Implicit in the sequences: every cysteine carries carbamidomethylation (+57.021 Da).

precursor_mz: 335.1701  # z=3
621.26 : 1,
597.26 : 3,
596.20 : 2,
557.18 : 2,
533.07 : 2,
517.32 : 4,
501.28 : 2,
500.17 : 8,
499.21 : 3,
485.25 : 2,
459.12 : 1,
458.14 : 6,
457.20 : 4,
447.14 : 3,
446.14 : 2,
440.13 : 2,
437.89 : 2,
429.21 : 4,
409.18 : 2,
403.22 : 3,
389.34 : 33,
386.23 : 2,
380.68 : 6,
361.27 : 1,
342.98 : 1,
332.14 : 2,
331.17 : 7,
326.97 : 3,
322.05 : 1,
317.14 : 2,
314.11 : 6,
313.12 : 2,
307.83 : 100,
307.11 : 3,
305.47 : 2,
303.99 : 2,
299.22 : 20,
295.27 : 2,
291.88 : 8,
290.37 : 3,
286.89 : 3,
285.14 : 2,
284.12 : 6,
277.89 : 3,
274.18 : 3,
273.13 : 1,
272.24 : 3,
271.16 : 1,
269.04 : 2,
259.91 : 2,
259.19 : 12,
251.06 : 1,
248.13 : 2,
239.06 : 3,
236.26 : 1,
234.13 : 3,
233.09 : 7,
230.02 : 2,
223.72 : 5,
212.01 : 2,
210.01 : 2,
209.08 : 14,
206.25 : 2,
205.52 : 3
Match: EPYPADRR
Reliability: 99%
Not ruled out: none in contention
Mods: none; Elemental formula: C43H66N14O14; Precursor mass error: +0.2 ppm; Matched intensity: 49%; Backbone bonds with an ion: 4 of 7; Protein: L-Lysine--8-amino-7-oxononanoate transaminase (bioK, P53555); Protein positions: 386-393; Organism: Bacillus subtilis; Measured neutral mass: 1002.488 Da; Stretches of unproven order: E1-P2, A5-D6
Identified fragments:
y2 +RR 331.17
y4 +AD 517.32
y4 2+ 259.19
y5 2+ +P 307.83
y6 2+ +Y 389.34
b2-H2O 209.08

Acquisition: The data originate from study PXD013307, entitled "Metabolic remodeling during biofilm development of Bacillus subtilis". Sample: Bacillus subtilis subsp. subtilis NCIB 3610 = ATCC 6051 = DSM 10. Experimental condition: strain: NCIB 3610; material: pellicle biofilm cells; time: 32 h. The proteins had been digested by trypsin. These are HCD spectra. Fragments were measured at unit resolution, so match them within 0.5 m/z.